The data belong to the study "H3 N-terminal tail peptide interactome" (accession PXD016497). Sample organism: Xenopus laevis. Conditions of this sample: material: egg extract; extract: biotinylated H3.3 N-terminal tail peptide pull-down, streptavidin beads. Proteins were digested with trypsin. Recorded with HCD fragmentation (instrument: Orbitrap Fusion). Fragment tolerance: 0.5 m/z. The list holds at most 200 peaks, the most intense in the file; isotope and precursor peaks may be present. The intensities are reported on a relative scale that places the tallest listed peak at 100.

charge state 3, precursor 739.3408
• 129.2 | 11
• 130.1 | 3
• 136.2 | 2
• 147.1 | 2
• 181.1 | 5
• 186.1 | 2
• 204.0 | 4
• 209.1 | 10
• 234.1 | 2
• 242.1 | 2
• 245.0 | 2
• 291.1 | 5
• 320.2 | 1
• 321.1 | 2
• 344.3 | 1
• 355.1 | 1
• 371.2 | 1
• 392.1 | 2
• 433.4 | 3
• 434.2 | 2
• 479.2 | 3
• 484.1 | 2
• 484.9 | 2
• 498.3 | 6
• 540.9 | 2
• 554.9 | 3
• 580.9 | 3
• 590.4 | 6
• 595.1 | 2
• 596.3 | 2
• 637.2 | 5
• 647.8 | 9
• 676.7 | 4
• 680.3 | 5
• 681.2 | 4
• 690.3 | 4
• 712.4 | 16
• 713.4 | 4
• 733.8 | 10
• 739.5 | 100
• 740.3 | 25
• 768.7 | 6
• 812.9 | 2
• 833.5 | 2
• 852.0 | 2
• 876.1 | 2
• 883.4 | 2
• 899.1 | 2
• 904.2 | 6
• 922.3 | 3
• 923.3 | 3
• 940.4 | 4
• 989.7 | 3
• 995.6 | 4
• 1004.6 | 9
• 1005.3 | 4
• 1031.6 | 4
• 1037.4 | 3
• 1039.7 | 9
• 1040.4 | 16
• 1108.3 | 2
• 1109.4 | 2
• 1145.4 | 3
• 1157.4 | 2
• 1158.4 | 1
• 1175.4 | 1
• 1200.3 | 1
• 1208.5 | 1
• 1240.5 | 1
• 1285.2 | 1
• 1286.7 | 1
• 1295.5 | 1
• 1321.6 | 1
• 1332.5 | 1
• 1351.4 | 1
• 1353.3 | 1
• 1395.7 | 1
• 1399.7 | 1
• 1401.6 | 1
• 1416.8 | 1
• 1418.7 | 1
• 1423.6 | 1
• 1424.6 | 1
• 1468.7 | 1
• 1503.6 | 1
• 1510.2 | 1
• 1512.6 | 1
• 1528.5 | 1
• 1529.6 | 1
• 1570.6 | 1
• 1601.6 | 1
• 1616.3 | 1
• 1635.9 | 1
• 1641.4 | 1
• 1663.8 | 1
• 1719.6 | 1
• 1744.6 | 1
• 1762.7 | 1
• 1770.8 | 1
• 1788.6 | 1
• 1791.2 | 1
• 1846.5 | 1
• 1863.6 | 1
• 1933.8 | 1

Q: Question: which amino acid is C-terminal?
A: Lysine, i.e. K.

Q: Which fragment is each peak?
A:
y1 +K 147.1
y2 +G 204.0
y3 +S 291.1
y4 +T 392.1
y5 +S 479.2
y7 +SN 680.3
y9 +EI 922.3
y10 +D 1037.4
y16(2+) 876.1
y17(2+) +Q 940.4
y18(2+) +E 1004.6
y19(2+) +A 1040.4
b2 +HA 209.1
b5 +EQE 595.1
b7(2+) +RD 434.2
b8(2+) +E 498.3
b10(2+) +LA 590.4
b11(2+) +D 647.8
b12 +E 1423.6
b12(2+) 712.4
b13(2+) +I 768.7
y2-H2O 186.1
y13-H2O 1332.5
b3-H2O 320.2
a2 181.1
b12 13C 1424.6

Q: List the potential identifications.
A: HAEQERDELADEISNSTSGK
Confidence: 99%

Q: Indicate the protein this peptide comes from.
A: Myosin, heavy chain 10, Non-muscle S homeolog isoform X1 (myh10.S, A0A1L8EN71), residues 1721 to 1740; it is shared, with other genes numbering 3.

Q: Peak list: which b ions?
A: b2, b5, b7, b8, b10, b11, b12 and b13.

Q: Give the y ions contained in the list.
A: y1, y2, y3, y4, y5, y7, y9, y10, y16, y17, y18 and y19.

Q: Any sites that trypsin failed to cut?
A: Yes: after R6 (1 in all).